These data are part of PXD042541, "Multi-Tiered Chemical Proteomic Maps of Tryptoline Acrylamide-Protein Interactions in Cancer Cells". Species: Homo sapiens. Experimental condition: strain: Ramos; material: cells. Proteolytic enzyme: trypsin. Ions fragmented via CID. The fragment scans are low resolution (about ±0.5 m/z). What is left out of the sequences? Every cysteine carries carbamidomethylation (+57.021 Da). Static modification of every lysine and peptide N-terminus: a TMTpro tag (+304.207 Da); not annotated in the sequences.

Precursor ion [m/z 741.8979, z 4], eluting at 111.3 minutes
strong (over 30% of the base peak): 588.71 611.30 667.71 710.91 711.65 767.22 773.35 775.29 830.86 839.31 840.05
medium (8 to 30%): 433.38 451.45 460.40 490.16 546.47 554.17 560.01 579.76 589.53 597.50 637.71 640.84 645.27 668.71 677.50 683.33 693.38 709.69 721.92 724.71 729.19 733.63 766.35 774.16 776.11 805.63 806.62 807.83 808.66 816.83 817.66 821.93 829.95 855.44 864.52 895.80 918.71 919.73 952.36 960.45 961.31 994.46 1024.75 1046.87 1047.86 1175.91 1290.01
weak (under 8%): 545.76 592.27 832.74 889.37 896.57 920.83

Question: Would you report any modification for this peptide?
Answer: Modifications to report: none.

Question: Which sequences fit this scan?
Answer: QLSDGIQELQQSLNQDFHQK
Probability: 99%

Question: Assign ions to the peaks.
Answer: {"y10++": 775.29, "y11++": 839.31, "y8++": 667.71, "y9++": 710.91, "b11++": 773.35, "b12++": 816.83, "y13++ or y5-H2O": 960.45, "y12++": 895.80, "b6": 918.71, "y1": 451.45, "b5": 805.63, "y14+++": 683.33, "y12+++": 597.50, "b1 or y1-H2O": 433.38, "b5 isotope": 806.62, "b2": 546.47}

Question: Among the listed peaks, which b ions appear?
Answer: b2, b5, b6, b11 and b12.

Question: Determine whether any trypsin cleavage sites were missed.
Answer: Missed sites: 0.